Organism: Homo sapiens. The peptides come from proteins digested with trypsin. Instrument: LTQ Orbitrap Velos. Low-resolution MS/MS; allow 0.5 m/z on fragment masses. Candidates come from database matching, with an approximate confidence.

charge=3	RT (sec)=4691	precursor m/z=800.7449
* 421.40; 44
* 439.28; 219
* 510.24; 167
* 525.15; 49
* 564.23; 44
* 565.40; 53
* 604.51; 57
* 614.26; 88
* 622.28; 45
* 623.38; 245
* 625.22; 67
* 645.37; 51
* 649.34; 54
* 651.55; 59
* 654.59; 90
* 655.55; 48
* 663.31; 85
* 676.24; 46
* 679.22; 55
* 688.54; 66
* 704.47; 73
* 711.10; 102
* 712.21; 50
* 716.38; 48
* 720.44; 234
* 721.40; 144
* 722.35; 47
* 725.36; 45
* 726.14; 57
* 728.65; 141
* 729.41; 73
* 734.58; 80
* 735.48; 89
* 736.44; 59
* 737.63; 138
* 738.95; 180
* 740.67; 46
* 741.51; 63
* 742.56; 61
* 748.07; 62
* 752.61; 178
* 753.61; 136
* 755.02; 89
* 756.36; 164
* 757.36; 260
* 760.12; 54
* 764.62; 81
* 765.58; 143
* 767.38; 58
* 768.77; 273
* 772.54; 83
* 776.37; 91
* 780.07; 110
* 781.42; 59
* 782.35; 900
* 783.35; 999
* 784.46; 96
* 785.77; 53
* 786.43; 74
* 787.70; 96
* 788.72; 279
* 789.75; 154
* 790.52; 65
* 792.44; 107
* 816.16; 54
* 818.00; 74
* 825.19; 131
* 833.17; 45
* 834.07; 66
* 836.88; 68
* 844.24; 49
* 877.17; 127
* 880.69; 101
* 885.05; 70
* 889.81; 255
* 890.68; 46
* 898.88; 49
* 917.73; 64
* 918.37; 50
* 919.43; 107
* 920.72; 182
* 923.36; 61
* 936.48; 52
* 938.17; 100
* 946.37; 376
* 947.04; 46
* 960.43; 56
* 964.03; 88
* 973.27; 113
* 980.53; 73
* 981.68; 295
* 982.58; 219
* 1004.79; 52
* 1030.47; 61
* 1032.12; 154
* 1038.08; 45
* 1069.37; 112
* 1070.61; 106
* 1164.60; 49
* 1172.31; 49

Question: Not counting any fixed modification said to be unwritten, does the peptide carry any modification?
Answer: None.

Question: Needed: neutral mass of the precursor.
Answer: The expression (m/z − 1.00728) × 3 evaluates to 2399.213 Da.

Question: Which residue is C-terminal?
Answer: Arginine, written R.

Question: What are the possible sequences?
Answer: DYQELMNTKLALDLEIATYR
How sure: 0.95

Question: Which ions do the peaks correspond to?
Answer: 439.28 -> y3; 510.24 -> y4; 623.38 -> y5; 649.34 -> b5; 654.59 -> b11^2+; 711.10 -> b12^2+; 752.61 -> y6; 768.77 -> b13^2+; 825.19 -> b14^2+; 889.81 -> b15^2+; 946.37 -> b16^2+; 980.53 -> y8; 981.68 -> b17^2+; 1032.12 -> b18^2+; 1164.60 -> y10